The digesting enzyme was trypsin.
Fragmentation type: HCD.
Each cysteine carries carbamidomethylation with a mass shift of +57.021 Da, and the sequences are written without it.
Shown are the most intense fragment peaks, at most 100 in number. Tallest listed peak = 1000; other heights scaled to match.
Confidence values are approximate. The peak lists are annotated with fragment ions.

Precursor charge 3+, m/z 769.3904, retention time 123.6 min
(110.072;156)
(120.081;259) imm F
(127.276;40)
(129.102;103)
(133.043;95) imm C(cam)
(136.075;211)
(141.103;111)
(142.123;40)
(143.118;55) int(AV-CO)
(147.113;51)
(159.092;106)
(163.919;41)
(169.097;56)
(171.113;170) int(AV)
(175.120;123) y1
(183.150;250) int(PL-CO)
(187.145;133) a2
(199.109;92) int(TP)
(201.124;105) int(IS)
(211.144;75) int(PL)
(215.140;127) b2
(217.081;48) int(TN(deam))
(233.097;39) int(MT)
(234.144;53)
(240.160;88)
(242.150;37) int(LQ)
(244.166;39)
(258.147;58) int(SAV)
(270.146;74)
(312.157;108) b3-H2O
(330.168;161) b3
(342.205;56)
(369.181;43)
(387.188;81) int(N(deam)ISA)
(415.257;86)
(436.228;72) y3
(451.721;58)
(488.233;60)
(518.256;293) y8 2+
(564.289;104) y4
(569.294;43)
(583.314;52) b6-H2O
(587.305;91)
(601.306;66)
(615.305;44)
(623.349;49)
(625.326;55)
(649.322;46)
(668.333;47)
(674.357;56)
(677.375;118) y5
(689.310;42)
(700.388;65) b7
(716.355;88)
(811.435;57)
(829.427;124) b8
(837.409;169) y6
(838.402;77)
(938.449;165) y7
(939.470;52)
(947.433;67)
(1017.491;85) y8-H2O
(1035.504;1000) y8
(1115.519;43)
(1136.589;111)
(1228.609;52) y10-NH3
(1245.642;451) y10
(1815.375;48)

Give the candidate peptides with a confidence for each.
ITN(deam)ISAVEMTPLPTCLQFNR
Confidence: 0.99

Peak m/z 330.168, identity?
Ion: b3. m/z: 330.168. Corresponds to the first 3 residues (ITN), charge 1+.

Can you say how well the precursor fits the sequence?
Theory gives m/z 769.3888; the error is then +2.0 ppm.

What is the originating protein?
Plexin domain-containing protein 2 (PLXDC2, Q6UX71), residues 314 to 333.